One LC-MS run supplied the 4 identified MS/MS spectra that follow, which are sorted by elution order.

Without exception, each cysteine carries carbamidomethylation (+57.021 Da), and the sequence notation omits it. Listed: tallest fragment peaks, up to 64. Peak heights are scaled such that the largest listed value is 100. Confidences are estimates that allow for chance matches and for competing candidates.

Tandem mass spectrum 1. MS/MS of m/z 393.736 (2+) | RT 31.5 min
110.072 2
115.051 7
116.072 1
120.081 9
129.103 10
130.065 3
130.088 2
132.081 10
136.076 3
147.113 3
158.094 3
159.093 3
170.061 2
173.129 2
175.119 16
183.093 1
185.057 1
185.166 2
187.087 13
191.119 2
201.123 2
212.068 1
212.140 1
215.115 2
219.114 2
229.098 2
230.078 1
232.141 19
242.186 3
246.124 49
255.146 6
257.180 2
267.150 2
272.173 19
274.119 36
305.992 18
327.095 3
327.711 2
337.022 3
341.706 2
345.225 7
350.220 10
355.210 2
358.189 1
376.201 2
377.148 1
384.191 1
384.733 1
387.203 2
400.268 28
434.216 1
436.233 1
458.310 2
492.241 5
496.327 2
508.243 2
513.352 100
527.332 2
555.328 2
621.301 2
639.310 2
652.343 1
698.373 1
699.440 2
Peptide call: SWLKPR
Reliability: 0.98
Elemental formula: C37H59N11O8
Assignments: 175.119 = y1, 272.173 = y2, 400.268 = y3, 513.352 = y4, 257.180 = y4²⁺, 350.220 = y5²⁺, 274.119 = b2, 387.203 = b3, 158.094 = y1-NH3, 255.146 = y2-NH3, 496.327 = y4-NH3, 341.706 = y5-NH3²⁺, 246.124 = a2, 384.733 = prec-H2O²⁺, 242.186 = LK internal, 159.093 = imm W

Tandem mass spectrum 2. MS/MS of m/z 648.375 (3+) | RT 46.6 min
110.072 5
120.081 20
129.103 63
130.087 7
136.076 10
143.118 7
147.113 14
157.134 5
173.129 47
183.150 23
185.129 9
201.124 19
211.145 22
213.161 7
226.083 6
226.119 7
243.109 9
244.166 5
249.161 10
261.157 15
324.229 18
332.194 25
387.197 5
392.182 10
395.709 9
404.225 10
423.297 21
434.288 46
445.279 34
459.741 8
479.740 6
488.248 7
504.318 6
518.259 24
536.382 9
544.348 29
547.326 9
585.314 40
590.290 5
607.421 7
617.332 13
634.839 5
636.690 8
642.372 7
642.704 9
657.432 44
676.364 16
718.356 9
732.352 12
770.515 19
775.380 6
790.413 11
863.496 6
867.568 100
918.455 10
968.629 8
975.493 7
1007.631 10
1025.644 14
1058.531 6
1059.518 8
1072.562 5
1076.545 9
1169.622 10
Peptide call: VTKFAENQGTPLLVIANK
Reliability: 0.99
Elemental formula: C88H147N23O26
Assignments: 147.113 = y1, 261.157 = y2, 332.194 = y3, 445.279 = y4, 544.348 = y5, 657.432 = y6, 770.515 = y7, 867.568 = y8, 434.288 = y8²⁺, 1025.644 = y10, 201.124 = b2, 547.326 = b5, 676.364 = b6, 790.413 = b7, 395.709 = b7²⁺, 459.741 = b8²⁺, 975.493 = b9, 488.248 = b9²⁺, 1076.545 = b10, 129.103 = y1-H2O, 130.087 = y1-NH3, 1007.631 = y10-H2O, 504.318 = y10-H2O²⁺, 387.197 = b7-NH3²⁺, 479.740 = b9-NH3²⁺, 1058.531 = b10-H2O, 1059.518 = b10-NH3, 634.839 = b12-H2O²⁺, 173.129 = a2, 642.372 = prec-H2O³⁺, 642.704 = prec-NH3³⁺, 157.134 = IA-CO internal, 183.150 = PL-CO internal, 185.129 = IA internal, 211.145 = PL internal, 213.161 = LV internal, 243.109 = NQ internal, 324.229 = PLL internal, 423.297 = PLLV internal, 536.382 = PLLVI internal, 607.421 = PLLVIA internal, 120.081 = imm F

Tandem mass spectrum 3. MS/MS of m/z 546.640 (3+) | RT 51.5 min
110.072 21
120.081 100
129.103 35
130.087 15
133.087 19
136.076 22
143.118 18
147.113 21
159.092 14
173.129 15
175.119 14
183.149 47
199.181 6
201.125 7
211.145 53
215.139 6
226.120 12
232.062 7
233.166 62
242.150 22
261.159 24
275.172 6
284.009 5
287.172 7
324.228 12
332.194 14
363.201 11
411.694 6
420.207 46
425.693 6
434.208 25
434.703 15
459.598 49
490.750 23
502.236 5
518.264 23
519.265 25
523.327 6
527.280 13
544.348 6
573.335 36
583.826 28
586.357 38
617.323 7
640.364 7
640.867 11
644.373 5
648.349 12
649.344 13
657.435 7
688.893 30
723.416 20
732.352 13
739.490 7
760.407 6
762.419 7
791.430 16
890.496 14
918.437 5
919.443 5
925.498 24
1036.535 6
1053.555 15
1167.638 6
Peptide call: LFPLIQAMHPTLAGK isolated at M+1
Reliability: 0.90
Elemental formula: C77H125N19O18S
Assignments: 147.113 = y1, 275.172 = y3, 586.357 = y6, 723.416 = y7, 925.498 = y9, 1053.555 = y10, 527.280 = y10²⁺, 583.826 = y11²⁺, 640.364 = y12²⁺, 688.893 = y13²⁺, 459.598 = y13³⁺, 762.419 = y14²⁺, 261.159 = b2, 129.103 = y1-H2O, 130.087 = y1-NH3, 1036.535 = y10-NH3, 233.166 = a2, 242.150 = LAG internal, 324.228 = PLI internal, 523.327 = PLIQA internal, 110.072 = imm H, 120.081 = imm F, 640.867 = y12²⁺ M+1

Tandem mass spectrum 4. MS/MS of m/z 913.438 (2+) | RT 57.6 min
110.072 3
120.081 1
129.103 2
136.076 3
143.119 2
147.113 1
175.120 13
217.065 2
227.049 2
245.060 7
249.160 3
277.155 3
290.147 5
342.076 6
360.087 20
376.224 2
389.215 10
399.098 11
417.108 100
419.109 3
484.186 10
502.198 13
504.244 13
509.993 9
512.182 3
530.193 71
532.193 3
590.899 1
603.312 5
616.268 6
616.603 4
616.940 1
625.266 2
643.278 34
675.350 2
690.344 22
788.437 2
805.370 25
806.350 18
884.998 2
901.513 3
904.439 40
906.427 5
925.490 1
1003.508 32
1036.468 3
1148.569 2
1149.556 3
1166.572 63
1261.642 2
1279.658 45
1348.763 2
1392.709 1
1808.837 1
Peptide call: CTDGIIYVVDSVDVDR
Reliability: 0.99
Elemental formula: C77H124N20O29S
Assignments: 175.120 = y1, 290.147 = y2, 389.215 = y3, 504.244 = y4, 603.312 = y5, 690.344 = y6, 805.370 = y7, 904.439 = y8, 1003.508 = y9, 1166.572 = y10, 1279.658 = y11, 1148.569 = y10-H2O, 1149.556 = y10-NH3, 1261.642 = y11-H2O, 249.160 = IY-CO internal, 277.155 = IY internal, 376.224 = IYV internal, 136.076 = imm Y

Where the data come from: The sample was obtained from Homo sapiens. Protein cleavage by trypsin. Fragment ions were generated by HCD.